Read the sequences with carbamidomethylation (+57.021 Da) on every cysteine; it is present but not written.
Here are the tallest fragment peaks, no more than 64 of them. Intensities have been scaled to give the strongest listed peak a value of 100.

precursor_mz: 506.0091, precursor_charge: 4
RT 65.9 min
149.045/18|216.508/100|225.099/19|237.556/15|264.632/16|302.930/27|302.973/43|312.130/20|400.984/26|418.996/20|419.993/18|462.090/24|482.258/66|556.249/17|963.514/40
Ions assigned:
  963.514 y8
  482.258 y8(2+)
  225.099 b2
  312.130 b3
  556.249 b5
Leading candidate: SHSPFQNFIPDEFKISK (prob. 90%)
Molecular formula: C94H137N23O27
Calculated mass: 2020.0054 Da
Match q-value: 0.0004
Protein match: Centrosome-associated protein ALMS1 (ALMS1, Q8TCU4)
Protein positions: 2650-2666
Protein's organism: Homo sapiens

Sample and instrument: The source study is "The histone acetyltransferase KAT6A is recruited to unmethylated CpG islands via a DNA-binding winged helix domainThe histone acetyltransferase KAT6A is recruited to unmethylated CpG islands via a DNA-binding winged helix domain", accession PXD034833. The sample derives from Homo sapiens. The digest was prepared with trypsin. Fragmentation: HCD; instrument: Q Exactive HF.